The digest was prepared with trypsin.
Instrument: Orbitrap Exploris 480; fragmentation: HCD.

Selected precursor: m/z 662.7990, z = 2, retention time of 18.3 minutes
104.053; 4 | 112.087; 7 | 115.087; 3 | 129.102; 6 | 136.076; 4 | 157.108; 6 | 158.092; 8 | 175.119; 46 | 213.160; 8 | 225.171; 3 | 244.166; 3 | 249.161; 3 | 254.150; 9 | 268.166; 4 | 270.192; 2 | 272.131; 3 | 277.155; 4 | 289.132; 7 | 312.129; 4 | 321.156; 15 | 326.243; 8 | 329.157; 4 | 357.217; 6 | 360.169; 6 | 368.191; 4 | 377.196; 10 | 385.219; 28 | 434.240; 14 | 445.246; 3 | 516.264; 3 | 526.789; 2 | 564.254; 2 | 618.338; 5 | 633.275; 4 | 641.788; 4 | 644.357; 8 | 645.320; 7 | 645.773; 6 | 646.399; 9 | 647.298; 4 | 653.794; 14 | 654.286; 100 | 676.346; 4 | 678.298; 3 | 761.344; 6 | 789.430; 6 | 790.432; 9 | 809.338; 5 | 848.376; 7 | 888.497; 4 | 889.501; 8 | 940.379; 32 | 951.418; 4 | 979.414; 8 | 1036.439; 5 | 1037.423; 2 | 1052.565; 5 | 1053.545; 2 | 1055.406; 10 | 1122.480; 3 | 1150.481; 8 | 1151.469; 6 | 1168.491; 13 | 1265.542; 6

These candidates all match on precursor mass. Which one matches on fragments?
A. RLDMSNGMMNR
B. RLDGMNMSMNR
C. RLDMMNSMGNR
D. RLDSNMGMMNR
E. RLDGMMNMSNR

Answer: C
The matched b and y ions number 10 for A, 8 for B, 16 for C, 8 for D and 8 for E.

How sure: very strong, 99%
Fragment assignments: 175.119 y1; 564.254 y5; 678.298 y6; 809.338 y7; 940.379 y8; 1055.406 y9; 1168.491 y10; 270.192 b2; 385.219 b3; 516.264 b4; 647.298 b5; 761.344 b6; 848.376 b7; 979.414 b8; 1036.439 b9; 1150.481 b10; 157.108 y1-H2O; 158.092 y1-NH3; 329.157 y3-NH3; 1151.469 y10-NH3; 368.191 b3-NH3; 951.418 a8; 1122.480 a10; 653.794 prec-H2O(2+); 654.286 prec-NH3(2+); 104.053 immonium M; 112.087 immonium R-NH3